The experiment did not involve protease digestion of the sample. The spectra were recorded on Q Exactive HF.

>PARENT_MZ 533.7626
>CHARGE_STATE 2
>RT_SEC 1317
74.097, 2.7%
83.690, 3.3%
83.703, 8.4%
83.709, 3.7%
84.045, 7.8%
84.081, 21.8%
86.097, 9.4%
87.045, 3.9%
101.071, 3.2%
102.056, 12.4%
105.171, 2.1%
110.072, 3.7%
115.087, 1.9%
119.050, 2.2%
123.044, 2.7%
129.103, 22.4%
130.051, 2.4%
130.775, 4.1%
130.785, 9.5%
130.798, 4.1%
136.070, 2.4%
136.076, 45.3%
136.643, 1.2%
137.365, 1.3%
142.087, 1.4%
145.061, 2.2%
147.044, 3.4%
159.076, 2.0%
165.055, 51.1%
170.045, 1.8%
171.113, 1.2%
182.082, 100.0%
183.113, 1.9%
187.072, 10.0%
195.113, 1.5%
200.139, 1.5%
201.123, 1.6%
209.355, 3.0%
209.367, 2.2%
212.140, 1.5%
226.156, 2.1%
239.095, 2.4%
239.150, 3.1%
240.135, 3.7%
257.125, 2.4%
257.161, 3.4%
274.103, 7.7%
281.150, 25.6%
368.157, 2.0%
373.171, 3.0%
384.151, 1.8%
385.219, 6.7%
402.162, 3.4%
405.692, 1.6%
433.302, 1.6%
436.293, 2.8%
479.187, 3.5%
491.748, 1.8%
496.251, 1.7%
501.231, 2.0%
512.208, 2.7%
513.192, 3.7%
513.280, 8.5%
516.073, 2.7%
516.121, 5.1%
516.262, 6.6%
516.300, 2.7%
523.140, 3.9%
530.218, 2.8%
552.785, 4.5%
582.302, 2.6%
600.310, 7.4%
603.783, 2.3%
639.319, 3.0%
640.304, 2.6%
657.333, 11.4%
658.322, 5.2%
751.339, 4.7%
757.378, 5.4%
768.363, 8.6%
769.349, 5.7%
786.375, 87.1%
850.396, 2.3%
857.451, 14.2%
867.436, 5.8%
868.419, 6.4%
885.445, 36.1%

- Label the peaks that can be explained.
  182.082 is y1 +Y, 281.150 is y2 +V, 257.161 is b2 +KQ, 385.219 is b3 +Q, 513.280 is b5 +GA, 600.310 is b6 +S, 657.333 is b7 +G, 786.375 is b8 +E, 885.445 is b9 +V, 239.150 is b2-H2O, 240.135 is b2-NH3, 496.251 is b5-NH3, 582.302 is b6-H2O, 639.319 is b7-H2O, 640.304 is b7-NH3, 768.363 is b8-H2O, 769.349 is b8-NH3, 867.436 is b9-H2O, 868.419 is b9-NH3, 857.451 is a9, 145.061 is int. SG, 159.076 is int. AS, 187.072 is int. GE, 257.125 is int. QQ, 274.103 is int. SGE, 373.171 is int. SGEV, 84.045 is immonium E-H2O, 84.081 is immonium K-NH3, 101.071 is immonium Q, 102.056 is immonium E, 136.076 is immonium Y

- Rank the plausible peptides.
  KQQGASGEVY [firm, 99%]

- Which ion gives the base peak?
  Ion: y1. m/z: 182.082. Corresponds to the last residue (Y), charge 1+.

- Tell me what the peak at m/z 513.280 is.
  The ion b5 gives the peak at m/z 513.280; it corresponds to the first 5 residues (KQQGA), charge 1+.

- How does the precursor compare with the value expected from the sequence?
  The error is +1.5 ppm relative to the theoretical m/z of 533.7618.